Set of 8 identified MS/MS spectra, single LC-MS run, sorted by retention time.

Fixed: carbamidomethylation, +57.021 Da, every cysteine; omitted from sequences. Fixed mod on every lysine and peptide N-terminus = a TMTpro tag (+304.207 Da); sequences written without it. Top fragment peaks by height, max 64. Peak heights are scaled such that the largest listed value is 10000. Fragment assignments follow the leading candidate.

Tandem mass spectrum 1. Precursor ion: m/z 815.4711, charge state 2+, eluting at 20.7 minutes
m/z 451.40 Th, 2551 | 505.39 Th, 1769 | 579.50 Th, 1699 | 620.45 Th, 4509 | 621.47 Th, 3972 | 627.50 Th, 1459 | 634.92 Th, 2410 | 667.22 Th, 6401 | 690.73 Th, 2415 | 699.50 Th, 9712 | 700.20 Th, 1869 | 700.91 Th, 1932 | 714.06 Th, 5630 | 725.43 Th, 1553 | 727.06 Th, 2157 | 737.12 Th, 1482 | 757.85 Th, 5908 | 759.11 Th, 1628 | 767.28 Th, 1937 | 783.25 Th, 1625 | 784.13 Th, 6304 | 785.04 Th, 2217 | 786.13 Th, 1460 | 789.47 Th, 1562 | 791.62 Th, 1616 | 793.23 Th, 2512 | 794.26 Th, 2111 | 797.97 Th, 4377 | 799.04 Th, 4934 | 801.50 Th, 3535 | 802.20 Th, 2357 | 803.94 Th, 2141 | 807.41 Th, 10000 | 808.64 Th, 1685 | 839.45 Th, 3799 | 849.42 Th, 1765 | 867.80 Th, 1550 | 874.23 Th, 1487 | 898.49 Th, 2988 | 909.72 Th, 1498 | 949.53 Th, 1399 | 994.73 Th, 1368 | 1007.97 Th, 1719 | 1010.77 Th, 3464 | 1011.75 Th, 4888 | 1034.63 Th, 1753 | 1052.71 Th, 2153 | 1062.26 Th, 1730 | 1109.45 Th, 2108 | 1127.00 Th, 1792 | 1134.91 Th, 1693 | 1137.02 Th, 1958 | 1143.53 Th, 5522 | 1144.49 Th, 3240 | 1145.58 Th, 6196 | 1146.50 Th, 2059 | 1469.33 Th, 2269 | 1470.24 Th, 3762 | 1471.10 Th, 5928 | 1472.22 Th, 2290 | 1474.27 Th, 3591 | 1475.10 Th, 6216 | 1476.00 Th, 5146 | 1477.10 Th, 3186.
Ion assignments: 451.40 (y1), 579.50 (y2), 909.72 (y5), 1010.77 (y6), 505.39 (b2), 620.45 (b3), 791.62 (y4-NH3), 1034.63 (b7-NH3), 807.41 (p-NH3(2+))
Possible peptides:
#1 SLDTTTQQK (90%)

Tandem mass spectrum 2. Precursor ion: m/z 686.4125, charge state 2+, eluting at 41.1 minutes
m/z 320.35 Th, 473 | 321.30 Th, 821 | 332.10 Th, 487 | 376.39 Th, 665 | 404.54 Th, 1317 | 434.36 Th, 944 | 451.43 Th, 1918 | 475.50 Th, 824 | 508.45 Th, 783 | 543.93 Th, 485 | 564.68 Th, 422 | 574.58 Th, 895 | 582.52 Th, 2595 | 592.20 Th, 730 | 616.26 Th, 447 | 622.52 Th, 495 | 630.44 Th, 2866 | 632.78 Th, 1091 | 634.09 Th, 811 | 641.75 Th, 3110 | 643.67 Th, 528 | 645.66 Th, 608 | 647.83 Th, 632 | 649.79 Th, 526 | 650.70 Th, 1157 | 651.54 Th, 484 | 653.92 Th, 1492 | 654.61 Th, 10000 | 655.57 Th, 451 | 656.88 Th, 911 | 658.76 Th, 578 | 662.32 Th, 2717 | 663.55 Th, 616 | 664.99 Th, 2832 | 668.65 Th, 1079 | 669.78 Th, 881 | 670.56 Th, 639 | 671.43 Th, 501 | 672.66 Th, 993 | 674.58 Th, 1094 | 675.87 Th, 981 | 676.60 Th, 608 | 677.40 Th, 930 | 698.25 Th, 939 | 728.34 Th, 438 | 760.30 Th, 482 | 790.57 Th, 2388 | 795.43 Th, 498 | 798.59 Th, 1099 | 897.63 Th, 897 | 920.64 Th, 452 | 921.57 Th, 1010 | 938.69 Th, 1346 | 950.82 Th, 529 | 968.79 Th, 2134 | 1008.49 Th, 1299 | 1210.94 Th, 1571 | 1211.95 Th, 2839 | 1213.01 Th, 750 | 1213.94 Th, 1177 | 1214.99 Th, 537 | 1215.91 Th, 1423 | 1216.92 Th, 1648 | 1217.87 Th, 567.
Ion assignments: 451.43 (y1), 582.52 (y2), 798.59 (y4), 897.63 (y5), 968.79 (y6), 404.54 (b1), 475.50 (b2), 574.58 (b3), 790.57 (b5), 921.57 (b6), 434.36 (y1-NH3), 376.39 (a1), 677.40 (p-H2O(2+))
Possible peptides:
#1 VAVTDMK (98%)

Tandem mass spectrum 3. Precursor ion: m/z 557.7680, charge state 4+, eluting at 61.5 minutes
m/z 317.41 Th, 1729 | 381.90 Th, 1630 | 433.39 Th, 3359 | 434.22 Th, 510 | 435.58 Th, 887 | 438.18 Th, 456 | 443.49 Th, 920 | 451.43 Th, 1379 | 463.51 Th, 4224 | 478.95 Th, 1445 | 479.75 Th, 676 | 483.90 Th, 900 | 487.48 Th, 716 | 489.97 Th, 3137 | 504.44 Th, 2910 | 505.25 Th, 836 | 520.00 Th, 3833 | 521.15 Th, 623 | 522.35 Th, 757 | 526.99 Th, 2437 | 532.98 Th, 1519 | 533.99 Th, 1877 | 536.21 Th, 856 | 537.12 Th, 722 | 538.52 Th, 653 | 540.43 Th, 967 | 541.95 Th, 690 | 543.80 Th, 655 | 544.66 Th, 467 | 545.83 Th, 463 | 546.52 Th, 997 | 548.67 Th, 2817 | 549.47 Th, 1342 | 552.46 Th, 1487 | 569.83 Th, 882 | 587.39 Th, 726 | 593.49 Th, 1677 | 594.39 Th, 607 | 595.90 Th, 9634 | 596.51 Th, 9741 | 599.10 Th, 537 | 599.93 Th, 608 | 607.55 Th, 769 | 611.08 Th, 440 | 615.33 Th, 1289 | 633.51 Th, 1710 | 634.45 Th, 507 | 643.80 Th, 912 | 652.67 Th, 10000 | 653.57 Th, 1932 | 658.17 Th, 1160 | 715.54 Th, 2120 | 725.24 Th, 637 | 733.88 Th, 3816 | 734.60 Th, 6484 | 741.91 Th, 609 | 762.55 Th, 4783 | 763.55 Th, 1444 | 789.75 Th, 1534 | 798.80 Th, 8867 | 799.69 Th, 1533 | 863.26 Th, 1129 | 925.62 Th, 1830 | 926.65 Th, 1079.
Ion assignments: 443.49 (y6(2+)), 478.95 (y7(2+)), 552.46 (y8(2+)), 595.90 (y9(2+)), 652.67 (y10(2+)), 733.88 (y11(2+)), 489.97 (y11(3+)), 798.80 (y12(2+)), 532.98 (y12(3+)), 863.26 (y13(2+)), 433.39 (b1), 504.44 (b2), 633.51 (b3), 762.55 (b4), 925.62 (b5), 463.51 (b5(2+)), 487.48 (b2-NH3), 434.22 (b1 13C), 505.25 (b2 13C), 634.45 (b3 13C), 763.55 (b4 13C), 926.65 (b5 13C)
Possible peptides:
#1 QAEEYLSFAFEHCHR (98%)

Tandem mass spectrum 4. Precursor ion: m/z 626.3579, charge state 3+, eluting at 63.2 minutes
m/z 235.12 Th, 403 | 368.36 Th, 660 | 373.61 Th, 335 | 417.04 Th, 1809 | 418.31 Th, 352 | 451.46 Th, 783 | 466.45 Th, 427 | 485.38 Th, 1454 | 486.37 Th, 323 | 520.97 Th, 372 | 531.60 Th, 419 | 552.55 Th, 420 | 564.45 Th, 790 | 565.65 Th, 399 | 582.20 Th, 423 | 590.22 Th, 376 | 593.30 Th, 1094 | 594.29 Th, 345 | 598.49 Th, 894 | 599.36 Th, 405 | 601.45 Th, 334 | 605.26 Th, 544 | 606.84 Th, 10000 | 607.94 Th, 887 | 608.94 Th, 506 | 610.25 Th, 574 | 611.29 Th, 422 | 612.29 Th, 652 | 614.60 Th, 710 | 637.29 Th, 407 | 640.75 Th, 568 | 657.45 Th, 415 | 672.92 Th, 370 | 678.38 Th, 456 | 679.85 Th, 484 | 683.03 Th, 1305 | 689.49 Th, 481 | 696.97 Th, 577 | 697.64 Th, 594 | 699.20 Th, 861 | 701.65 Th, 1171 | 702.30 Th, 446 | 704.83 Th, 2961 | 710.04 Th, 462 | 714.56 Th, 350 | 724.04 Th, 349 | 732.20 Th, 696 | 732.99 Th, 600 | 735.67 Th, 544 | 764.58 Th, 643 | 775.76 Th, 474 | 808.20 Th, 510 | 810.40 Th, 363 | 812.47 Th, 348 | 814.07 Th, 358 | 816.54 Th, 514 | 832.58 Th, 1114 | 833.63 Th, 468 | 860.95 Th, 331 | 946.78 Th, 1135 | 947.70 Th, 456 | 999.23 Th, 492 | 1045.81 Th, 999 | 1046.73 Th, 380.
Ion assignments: 485.38 (y4), 598.49 (y5), 735.67 (y6), 832.58 (y7), 417.04 (y7(2+)), 466.45 (y8(2+)), 552.55 (y10(2+)), 418.31 (b1), 531.60 (b2), 946.78 (b6), 1045.81 (b7), 696.97 (b10(2+)), 486.37 (y4 13C), 599.36 (y5 13C), 833.63 (y7 13C), 947.70 (b6 13C)
Possible peptides:
#1 LINEGDVPHLPVNR (99%)

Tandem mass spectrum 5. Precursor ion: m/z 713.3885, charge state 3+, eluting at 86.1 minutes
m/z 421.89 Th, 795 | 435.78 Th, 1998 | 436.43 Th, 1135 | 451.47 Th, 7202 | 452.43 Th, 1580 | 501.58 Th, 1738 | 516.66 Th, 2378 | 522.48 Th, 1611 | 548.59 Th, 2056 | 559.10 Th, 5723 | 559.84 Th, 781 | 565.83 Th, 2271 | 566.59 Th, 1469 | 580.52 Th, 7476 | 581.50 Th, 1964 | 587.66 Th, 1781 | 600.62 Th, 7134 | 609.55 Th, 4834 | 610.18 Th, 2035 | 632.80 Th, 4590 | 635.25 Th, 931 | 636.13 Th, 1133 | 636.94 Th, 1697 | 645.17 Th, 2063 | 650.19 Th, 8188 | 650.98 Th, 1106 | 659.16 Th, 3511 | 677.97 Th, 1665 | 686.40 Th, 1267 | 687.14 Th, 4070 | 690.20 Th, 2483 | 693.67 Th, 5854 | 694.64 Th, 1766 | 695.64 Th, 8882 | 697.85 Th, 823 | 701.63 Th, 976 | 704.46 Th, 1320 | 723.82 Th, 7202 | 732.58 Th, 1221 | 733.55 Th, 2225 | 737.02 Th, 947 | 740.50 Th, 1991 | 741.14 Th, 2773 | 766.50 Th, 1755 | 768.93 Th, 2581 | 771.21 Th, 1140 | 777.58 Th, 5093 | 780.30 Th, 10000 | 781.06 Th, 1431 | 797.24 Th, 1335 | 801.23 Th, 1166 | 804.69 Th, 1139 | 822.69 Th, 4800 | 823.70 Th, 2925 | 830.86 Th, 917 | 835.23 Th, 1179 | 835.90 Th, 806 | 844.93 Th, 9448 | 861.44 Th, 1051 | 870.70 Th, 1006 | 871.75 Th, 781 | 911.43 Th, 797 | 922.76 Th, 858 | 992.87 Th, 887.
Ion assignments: 451.47 (y1), 580.52 (y2), 693.67 (y3), 822.69 (y4), 635.25 (y8(2+)), 733.55 (b3), 870.70 (b4), 501.58 (b5(2+)), 559.10 (b6(2+)), 609.55 (b7(2+)), 659.16 (b8(2+)), 723.82 (b9(2+)), 780.30 (b10(2+)), 600.62 (b7-H2O(2+)), 771.21 (b10-H2O(2+)), 452.43 (y1 13C), 581.50 (y2 13C), 694.64 (y3 13C), 823.70 (y4 13C)
Possible peptides:
#1 EWLHMDTVELEK (99%)

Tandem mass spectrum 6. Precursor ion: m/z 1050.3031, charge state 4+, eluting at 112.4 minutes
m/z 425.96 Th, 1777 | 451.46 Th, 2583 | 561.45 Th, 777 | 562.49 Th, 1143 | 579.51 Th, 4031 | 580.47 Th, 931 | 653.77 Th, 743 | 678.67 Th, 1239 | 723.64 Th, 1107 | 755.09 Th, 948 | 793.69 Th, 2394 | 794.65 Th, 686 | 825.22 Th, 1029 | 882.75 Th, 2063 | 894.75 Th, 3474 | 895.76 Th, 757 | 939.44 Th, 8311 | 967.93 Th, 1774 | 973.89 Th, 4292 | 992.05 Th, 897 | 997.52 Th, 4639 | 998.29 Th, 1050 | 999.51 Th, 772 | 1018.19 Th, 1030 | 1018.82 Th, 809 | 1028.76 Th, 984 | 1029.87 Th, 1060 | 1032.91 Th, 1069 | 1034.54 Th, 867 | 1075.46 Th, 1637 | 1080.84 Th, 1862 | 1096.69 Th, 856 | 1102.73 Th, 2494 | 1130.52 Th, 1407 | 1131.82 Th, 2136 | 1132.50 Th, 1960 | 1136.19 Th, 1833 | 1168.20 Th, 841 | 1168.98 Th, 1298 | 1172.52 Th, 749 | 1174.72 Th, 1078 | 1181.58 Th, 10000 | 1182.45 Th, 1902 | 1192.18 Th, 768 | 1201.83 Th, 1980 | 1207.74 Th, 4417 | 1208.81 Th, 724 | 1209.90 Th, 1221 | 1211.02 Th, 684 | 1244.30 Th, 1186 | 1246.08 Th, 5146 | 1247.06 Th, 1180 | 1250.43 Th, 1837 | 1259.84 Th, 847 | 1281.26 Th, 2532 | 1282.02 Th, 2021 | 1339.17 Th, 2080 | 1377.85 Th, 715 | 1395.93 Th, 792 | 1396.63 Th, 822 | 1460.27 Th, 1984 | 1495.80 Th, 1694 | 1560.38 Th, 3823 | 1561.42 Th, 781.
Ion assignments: 451.46 (y1), 579.51 (y2), 678.67 (y3), 793.69 (y4), 894.75 (y5), 1080.84 (y6), 1209.90 (y7), 425.96 (b2(2+)), 653.77 (b6(2+)), 825.22 (b9(2+)), 882.75 (b10(2+)), 939.44 (b11(2+)), 967.93 (b12(2+)), 1018.19 (b13(2+)), 1075.46 (b14(2+)), 1131.82 (b15(2+)), 1181.58 (b16(2+)), 1246.08 (b17(2+)), 1281.26 (b18(2+)), 1339.17 (b19(2+)), 1395.93 (b20(2+)), 561.45 (y2-H2O), 562.49 (y2-NH3), 1172.52 (b16-H2O(2+)), 580.47 (y2 13C), 794.65 (y4 13C), 895.76 (y5 13C), 1211.02 (y7 13C)
Possible peptides:
#1 LKPGDWSQQDIGTNLVEADNQAEWTDVQK (99%)

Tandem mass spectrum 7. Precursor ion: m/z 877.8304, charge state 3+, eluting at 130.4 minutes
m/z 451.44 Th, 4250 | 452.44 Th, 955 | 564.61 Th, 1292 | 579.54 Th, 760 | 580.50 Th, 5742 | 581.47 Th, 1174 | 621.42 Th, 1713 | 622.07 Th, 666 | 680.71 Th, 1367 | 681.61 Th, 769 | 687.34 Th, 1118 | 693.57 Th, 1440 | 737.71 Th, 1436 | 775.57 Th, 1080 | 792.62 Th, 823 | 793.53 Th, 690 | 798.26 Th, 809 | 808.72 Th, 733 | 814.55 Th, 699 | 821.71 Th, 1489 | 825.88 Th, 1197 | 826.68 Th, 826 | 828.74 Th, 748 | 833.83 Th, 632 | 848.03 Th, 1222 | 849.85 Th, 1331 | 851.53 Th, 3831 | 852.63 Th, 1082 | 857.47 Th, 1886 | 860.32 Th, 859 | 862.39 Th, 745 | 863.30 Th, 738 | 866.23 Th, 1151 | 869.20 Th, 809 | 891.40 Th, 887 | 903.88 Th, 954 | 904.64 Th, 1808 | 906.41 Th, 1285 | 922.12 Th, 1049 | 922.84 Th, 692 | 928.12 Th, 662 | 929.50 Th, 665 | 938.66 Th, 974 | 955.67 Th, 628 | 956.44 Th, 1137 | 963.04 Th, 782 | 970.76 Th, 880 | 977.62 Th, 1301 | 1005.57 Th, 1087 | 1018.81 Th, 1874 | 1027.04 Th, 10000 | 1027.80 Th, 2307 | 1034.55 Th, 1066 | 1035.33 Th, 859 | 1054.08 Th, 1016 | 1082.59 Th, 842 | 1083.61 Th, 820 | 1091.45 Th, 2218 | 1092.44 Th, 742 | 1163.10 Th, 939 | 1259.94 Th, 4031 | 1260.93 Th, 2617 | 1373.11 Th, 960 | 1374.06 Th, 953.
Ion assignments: 451.44 (y1), 580.50 (y2), 693.57 (y3), 821.71 (y4), 687.34 (y9(2+)), 891.40 (y13(2+)), 851.53 (b5), 1259.94 (b9), 849.85 (b13(2+)), 906.41 (b14(2+)), 1027.04 (b16(2+)), 833.83 (y12-H2O(2+)), 621.42 (b9-H2O(2+)), 452.44 (y1 13C), 581.47 (y2 13C), 852.63 (b5 13C), 1260.93 (b9 13C)
Possible peptides:
#1 ESSDQPPTIPVEILQLEK (90%)

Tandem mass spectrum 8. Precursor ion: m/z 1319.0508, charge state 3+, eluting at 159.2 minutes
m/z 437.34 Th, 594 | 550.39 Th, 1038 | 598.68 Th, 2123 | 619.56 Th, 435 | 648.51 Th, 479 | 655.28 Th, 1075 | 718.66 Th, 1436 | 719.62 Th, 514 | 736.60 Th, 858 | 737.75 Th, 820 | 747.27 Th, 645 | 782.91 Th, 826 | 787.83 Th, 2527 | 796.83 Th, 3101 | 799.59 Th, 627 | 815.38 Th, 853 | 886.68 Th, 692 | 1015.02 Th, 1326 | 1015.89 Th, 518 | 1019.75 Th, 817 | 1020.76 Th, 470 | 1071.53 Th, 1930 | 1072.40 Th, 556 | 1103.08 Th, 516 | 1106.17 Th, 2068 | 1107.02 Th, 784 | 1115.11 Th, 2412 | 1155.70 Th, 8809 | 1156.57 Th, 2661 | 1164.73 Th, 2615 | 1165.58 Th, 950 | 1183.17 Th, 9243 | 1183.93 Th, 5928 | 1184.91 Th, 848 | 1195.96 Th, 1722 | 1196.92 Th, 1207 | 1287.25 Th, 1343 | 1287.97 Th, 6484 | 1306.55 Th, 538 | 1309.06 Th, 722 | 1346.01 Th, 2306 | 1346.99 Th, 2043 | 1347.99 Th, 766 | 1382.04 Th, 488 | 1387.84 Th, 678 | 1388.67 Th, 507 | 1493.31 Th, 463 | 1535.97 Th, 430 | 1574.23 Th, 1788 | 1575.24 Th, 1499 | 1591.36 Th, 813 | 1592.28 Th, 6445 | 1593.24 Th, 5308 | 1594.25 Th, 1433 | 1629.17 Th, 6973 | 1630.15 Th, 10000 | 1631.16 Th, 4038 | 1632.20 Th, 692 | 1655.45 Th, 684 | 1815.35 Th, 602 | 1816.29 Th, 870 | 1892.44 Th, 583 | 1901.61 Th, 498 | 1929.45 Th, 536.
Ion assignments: 799.59 (y6), 886.68 (y7), 1346.01 (y11), 1629.17 (y14), 815.38 (y14(2+)), 1815.35 (y16), 648.51 (b3), 1195.96 (b5), 598.68 (b5(2+)), 1309.06 (b6), 655.28 (b6(2+)), 1493.31 (b8), 747.27 (b8(2+)), 1592.28 (b9), 796.83 (b9(2+)), 1071.53 (b14(2+)), 1115.11 (b15(2+)), 1574.23 (b9-H2O), 787.83 (b9-H2O(2+)), 1015.02 (b13(2+) or y8), 1196.92 (b5 13C), 1346.99 (y11 13C), 1575.24 (b9-H2O 13C), 1593.24 (b9 13C)
Possible peptides:
#1 LDDKDLPSVPPLELSVPADYPAQSPLWIDR (90%)

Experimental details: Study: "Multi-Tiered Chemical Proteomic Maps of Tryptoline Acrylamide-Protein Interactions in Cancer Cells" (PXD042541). The biological source of the sample is Homo sapiens. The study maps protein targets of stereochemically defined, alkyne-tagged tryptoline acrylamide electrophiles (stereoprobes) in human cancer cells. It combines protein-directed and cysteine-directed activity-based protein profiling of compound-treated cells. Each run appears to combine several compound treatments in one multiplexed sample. Digestion: trypsin. Dissociation method: CID. MS2 resolution: low (0.5 m/z tolerance).